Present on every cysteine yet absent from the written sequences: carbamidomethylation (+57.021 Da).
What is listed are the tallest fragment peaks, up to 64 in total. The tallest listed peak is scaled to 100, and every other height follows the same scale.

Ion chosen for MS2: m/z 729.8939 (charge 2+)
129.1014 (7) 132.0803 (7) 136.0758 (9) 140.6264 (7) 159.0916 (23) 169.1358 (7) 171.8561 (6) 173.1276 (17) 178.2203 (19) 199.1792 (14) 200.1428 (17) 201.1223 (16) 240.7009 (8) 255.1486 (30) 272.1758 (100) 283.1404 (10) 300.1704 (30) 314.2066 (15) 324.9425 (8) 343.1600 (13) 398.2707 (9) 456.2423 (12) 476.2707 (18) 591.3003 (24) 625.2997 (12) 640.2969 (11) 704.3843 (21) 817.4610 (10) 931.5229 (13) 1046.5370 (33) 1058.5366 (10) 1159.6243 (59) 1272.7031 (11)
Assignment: WIIDNIIDSIEK
Match confidence: 99%
Error: -2.3 ppm; Explained intensity: 69%; Backbone bonds with an ion: 8 of 11; Taxon: Homo sapiens; Precursor neutral mass: 1457.773 Da; Stretches of unproven order: S9-K12
Labelled peaks: 129.1014 [y_1-H2O], 159.0916 [immonium W], 173.1276 [internal-SI-CO], 201.1223 [internal-SI], 272.1758 [a_2], 300.1704 [b_2], 343.1600 [internal-IDN], 456.2423 [internal-IIDN], 476.2707 [y_4], 591.3003 [y_5], 625.2997 [b_5-NH3], 704.3843 [y_6], 817.4610 [y_7], 931.5229 [y_8], 1046.5370 [y_9], 1159.6243 [y_10], 1272.7031 [y_11]

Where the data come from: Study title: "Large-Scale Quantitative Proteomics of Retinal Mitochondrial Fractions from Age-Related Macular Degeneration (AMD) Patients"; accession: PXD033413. Sample organism: Homo sapiens. Sample details: material: retinal pigment epithelium, organelle-enriched fraction; clinical group: early AMD (Minnesota Grading System stage 2). Digestion was done with trypsin. Spectrometer: Orbitrap Fusion Lumos.